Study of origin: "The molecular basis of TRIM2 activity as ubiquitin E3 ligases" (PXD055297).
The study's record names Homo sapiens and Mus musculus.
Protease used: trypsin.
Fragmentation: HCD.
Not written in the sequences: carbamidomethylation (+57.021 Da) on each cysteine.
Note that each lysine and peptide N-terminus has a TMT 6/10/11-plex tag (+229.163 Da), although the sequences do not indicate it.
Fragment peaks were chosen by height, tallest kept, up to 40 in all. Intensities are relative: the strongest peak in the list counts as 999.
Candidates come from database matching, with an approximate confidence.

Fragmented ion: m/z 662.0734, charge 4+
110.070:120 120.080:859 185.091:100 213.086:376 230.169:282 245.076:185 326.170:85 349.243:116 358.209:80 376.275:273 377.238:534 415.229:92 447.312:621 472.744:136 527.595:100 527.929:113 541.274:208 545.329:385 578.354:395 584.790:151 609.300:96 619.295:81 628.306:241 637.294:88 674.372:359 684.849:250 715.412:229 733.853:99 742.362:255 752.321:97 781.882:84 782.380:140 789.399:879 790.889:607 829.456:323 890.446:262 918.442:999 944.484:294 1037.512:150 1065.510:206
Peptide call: FPAEDEFPDLSSHN(deam)NHMAK, near certain, 98%
Molecular formula: C111[13C]8H175N27[15N]2O37S
Precursor error: +0.4 ppm
Explained intensity: 97%
Bond coverage: 17 of 18
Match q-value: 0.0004
From protein: Creatine kinase B-type (Ckb, Q04447)
Species: Mus musculus
Observed mass: 2644.264 Da
Ions assigned:
110.070 120 immonium H
120.080 859 immonium F
185.091 100 int PD-CO
213.086 376 int PD
230.169 282 tag ion
245.076 185 int ED
326.170 85 int PDL
349.243 116 a1+
358.209 80 y4++
376.275 273 y1+
377.238 534 b1+
415.229 92 y5++
447.312 621 y2+
472.744 136 y6++
527.595 100 y12+++
527.929 113 y12+++ isotope
541.274 208 y7++
545.329 385 b3+
578.354 395 y3+
584.790 151 y8++
609.300 96 unknown
619.295 81 unknown
628.306 241 y9++
637.294 88 int PDLSSH
674.372 359 b4+
684.849 250 y10++
715.412 229 y4+
733.853 99 y11-NH3++
742.362 255 y11++
752.321 97 unknown
781.882 84 y12-H2O++
782.380 140 y12-NH3++
789.399 879 b5+
790.889 607 y12++
829.456 323 y5+
890.446 262 a6+
918.442 999 b6+
944.484 294 y6+
1037.512 150 a7+
1065.510 206 b7+